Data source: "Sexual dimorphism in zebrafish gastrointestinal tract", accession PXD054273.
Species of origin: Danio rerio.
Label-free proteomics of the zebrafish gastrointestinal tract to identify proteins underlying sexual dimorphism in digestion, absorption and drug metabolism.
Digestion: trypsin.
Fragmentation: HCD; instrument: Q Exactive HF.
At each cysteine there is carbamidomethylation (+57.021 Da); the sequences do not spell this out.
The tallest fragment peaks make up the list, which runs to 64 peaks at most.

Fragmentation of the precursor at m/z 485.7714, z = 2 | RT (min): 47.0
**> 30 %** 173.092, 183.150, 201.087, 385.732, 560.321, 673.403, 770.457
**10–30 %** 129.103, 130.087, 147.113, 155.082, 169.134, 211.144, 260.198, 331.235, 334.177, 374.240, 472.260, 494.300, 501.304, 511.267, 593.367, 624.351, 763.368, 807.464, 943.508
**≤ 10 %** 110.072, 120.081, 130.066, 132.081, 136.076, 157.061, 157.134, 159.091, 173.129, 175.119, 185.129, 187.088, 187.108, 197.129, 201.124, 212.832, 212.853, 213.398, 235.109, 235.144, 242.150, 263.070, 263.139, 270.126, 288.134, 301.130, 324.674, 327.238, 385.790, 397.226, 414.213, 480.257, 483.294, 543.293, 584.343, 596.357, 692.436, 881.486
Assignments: y1+ (147.11), y2+ (260.20), y3+ (374.24), y4+ (560.32), y5+ (673.40), y6+ (770.46), y6++ (385.73), b2+ (201.09), y1-H2O+ (129.10), y1-NH3+ (130.09), y4-NH3+ (543.29), y7-H2O+ (881.49), a2+ (173.09), int PL-CO (183.15), int PL (211.14), int WN (301.13), int PLW (397.23), int LWN (414.21), int PLWN (511.27), int PLWNI (624.35), W immonium (159.09)
Leading candidate: AEPLWNIK, probability 99%
Modifications: none | Elemental formula: C46H71N11O12 | Share of listed intensity explained: 61% | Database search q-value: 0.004 | Protein: Aminopeptidase (anpepb.1, A4FUN4) | Residues: 424-431 | Precursor neutral mass: 969.528 Da | Specificity: one end was not made by the enzyme